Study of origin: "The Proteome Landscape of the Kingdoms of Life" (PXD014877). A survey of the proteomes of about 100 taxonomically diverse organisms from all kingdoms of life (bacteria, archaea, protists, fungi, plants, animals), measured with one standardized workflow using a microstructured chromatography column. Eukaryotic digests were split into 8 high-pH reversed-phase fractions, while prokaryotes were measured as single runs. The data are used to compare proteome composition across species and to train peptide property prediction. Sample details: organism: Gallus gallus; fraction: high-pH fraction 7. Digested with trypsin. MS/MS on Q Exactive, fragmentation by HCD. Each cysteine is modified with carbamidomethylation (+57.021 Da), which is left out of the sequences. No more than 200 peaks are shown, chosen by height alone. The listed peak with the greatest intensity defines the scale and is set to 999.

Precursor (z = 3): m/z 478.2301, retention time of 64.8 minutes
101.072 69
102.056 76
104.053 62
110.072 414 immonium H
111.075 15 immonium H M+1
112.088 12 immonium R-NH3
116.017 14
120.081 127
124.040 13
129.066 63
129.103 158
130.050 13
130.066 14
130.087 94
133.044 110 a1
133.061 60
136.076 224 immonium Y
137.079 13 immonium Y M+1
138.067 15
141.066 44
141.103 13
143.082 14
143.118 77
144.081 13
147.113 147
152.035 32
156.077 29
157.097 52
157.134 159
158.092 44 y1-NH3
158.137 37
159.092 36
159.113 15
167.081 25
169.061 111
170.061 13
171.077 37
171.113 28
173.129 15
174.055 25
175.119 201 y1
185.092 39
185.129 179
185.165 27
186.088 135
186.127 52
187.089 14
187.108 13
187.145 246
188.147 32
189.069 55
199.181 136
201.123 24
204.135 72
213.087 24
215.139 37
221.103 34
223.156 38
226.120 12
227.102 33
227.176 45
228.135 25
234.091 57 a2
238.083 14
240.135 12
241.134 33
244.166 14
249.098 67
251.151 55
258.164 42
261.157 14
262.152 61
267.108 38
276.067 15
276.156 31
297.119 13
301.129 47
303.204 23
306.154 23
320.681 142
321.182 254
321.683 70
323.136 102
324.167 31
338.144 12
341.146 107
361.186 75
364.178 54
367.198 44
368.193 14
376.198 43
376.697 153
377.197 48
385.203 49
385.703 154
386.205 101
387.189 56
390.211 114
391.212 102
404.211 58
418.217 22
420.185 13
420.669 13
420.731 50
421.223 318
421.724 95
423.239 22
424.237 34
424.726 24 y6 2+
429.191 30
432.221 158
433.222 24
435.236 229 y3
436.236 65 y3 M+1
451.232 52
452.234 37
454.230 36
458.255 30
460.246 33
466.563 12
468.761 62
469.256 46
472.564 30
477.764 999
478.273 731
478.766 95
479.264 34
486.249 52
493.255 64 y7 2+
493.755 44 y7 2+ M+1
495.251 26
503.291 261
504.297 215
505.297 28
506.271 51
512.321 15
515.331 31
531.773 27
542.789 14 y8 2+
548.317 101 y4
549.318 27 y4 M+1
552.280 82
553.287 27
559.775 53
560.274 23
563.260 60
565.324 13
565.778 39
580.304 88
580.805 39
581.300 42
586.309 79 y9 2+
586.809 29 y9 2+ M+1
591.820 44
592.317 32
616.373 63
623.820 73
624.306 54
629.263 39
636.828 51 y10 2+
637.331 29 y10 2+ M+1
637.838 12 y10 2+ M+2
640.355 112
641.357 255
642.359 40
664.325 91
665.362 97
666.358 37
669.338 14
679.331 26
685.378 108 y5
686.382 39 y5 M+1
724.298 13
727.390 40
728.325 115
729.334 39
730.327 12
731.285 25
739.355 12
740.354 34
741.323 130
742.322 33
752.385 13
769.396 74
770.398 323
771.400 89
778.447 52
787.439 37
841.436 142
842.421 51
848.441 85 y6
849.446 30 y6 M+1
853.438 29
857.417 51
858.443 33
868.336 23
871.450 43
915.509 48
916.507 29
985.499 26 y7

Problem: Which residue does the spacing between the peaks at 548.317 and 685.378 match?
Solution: The interval measures 137.061 and matches histidine (H), residue mass 137.059.

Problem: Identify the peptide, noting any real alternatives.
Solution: CTSVHYHLPYR - secure
Apparently also in the isolation window: GQSPM[Oxidation]HILGQYGK [z=3] - y1 = 147.113 | b2 = 186.088 | y2 = 204.135 | y3 = 367.198 | y5 = 552.280 | y6 = 665.362 | y7 = 778.447 | y8 = 915.509